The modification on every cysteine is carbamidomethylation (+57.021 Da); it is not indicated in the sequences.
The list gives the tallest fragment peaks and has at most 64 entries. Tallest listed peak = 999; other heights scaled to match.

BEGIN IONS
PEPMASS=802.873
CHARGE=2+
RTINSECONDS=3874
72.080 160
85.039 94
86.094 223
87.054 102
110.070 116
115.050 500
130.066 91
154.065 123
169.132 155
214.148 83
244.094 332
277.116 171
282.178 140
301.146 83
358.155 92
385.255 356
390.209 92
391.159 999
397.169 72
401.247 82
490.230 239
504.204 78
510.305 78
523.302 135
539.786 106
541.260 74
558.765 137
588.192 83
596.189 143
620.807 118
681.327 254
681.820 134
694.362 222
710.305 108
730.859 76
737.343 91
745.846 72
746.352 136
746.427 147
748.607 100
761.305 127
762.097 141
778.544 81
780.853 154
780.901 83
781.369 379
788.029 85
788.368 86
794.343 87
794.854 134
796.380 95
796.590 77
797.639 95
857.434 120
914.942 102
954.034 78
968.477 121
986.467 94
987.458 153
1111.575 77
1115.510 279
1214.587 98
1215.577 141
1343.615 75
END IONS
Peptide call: (carb)-AEFVEEYGDHPIR [fairly high]
PTMs: carbamylation on the N-terminus
Formula: C71H101N19O24
Explained intensity: 47%
Cleavages seen: 8 of 12
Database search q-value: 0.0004
Protein: Uncharacterized protein (HFX_2807, I3R8C0)
Protein positions: 39-51
Precursor neutral mass: 1603.731 Da
Order taken from the database: G8-H10, P11-R13
Interpreted peaks:
y3: 385.255
y6: 694.362
y7: 857.434
y8: 986.467
y9: 1115.510
y10: 1214.587
y11 2+: 681.327
y12 2+: 745.846
b1: 115.050
b2: 244.094
b3: 391.159
b4: 490.230
y11-H2O: 1343.615
y12-NH3 2+: 737.343
a1: 87.054
internal EF: 277.116
Imm-V: 72.080
Imm-L/I: 86.094
Imm-H: 110.070

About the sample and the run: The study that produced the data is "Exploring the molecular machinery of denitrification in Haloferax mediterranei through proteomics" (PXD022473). Biological source: Haloferax mediterranei ATCC 33500. Recorded for this sample: strain: R-4 (ATCC 33500); material: membrane fraction (detergent micelles); genotype: wild type; treatment: anaerobic with 50 mM nitrate (denitrifying); time: 6 days anaerobic incubation; medium: 20% salt water with 0.5% yeast extract; extract: Triton X-100 solubilised membrane proteins; method: reversed-phase peptide LC, positive ESI QTOF, Auto MS/MS. The digesting enzyme was trypsin. How were the ions fragmented? By CID.